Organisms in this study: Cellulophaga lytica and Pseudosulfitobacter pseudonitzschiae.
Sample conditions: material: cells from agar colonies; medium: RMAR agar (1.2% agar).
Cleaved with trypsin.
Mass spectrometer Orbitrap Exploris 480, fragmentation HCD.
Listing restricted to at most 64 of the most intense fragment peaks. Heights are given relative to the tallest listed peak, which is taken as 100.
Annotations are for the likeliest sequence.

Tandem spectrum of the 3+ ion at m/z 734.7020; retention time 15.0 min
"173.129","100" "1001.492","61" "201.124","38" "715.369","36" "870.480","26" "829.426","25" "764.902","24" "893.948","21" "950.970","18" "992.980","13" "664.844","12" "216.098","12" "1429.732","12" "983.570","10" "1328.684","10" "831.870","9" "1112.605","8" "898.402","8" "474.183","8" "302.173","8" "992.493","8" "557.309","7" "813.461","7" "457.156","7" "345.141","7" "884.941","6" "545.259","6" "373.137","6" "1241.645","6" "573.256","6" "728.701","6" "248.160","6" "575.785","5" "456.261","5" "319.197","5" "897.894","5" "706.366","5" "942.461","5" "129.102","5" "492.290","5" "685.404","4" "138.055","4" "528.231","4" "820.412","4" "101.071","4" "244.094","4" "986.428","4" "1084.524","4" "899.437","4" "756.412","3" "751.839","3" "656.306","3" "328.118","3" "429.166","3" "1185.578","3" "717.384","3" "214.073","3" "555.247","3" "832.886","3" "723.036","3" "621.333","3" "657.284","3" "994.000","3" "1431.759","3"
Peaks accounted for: 248.160 y(2) +TK; 319.197 y(3) +A; 456.261 y(4) +H; 557.309 y(5) +T; 685.404 y(6) +K; 813.461 y(8) +GA; 870.480 y(9) +G; 983.570 y(10) +L; 492.290 y(10)²⁺; 1112.605 y(11) +E; 1241.645 y(12) +E; 621.333 y(12)²⁺; 1328.684 y(13) +S; 664.844 y(13)²⁺; 1429.732 y(14) +T; 715.369 y(14)²⁺; 764.902 y(15)²⁺ +V; 829.426 y(16)²⁺ +E; 893.948 y(17)²⁺ +E; 950.970 y(18)²⁺ +N; 1001.492 y(19)²⁺ +T; 201.124 b(2) +TV; 302.173 b(3) +T; 545.259 b(5) +NE; 942.461 b(18)²⁺; 129.102 y(1)-H2O; 706.366 y(14)-H2O²⁺; 820.412 y(16)-H2O²⁺; 884.941 y(17)-H2O²⁺; 992.493 y(19)-H2O²⁺; 992.980 y(19)-NH3²⁺; 528.231 b(5)-NH3; 657.284 b(6)-NH3; 173.129 a(2); 728.701 precursor-H2O³⁺; 216.098 int. TN; 244.094 int. NE; 345.141 int. TNE; 373.137 int. NEE; 474.183 int. TNEE
Putative IDs:
#1 TVTNEEVTSEELGGAKTHATK	99%
Modified residues: none
Theoretical neutral mass: 2201.0812 Da
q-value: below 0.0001
Source protein: Propionyl-CoA carboxylase beta chain (Celly_2421, F0RHH2)
Location: 202-222
Measured neutral mass: 2201.084 Da
Stretches of unproven order: T1-V2, G14-A15, T20-K21